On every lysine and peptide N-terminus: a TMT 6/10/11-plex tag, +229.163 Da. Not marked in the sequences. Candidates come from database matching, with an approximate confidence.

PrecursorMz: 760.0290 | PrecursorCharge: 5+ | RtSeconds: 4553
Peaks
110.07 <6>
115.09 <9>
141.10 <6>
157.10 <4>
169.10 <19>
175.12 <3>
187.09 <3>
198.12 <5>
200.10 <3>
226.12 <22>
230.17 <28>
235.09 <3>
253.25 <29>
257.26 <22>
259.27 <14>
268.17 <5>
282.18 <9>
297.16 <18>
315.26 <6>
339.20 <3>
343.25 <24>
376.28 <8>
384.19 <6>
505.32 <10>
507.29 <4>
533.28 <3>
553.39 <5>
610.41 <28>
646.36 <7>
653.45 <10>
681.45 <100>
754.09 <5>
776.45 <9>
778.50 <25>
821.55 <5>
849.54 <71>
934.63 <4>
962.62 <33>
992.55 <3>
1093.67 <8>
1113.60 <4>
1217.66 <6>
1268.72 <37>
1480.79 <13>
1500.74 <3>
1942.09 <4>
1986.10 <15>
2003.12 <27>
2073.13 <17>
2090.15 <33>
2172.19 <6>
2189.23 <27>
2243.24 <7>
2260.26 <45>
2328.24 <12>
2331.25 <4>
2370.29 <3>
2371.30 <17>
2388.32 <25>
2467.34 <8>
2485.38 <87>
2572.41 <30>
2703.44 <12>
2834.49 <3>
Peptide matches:
1. LPLGAPALMMSPQAVSPGLVRPDLLHERDEK	firm
Elemental formula: C163[13C]8H285N43[15N]2O47S2
Backbone bonds with an ion: 20 of 30
Species: Pisum sativum
Residues the ladder does not order: P2-L3, P17-R21, P22-D23, L24-E27, R28-D29
Interpreted peaks: immonium H = 110.07, internal AP-CO = 141.10, internal AP = 169.10, internal PQ-CO = 198.12, internal QA = 200.10, internal PQ = 226.12, cleaved tag = 230.17, internal PLG = 268.17, internal PAL = 282.18, internal PQA = 297.16, a(1) = 315.26, internal PLGA = 339.20, b(1) = 343.25, y(1) = 376.28, internal SPQA = 384.19, y(2) = 505.32, internal PLGAPA = 507.29, b(3) = 553.39, b(4) = 610.41, a(5) = 653.45, b(5) = 681.45, y(18)(3+) = 754.09, y(4) = 776.45, b(6) = 778.50, a(7) = 821.55, b(7) = 849.54, a(8) = 934.63, b(8) = 962.62, b(9) = 1093.67, y(8) = 1268.72, y(10) = 1480.79, y(15)-NH3 = 1986.10, y(15) = 2003.12, y(16)-NH3 = 2073.13, y(16) = 2090.15, y(17)-NH3 = 2172.19, y(17) = 2189.23, y(18)-NH3 = 2243.24, y(18) = 2260.26, y(19)-H2O = 2370.29, y(19)-NH3 = 2371.30, y(19) = 2388.32, y(20) = 2485.38, y(21) = 2572.41, y(22) = 2703.44, y(23) = 2834.49

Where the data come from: The sample was taken from Lathyrus oleraceus subsp. oleraceus. Sample conditions: material: seed protein isolate. Protease: trypsin. Instrument used: Q Exactive.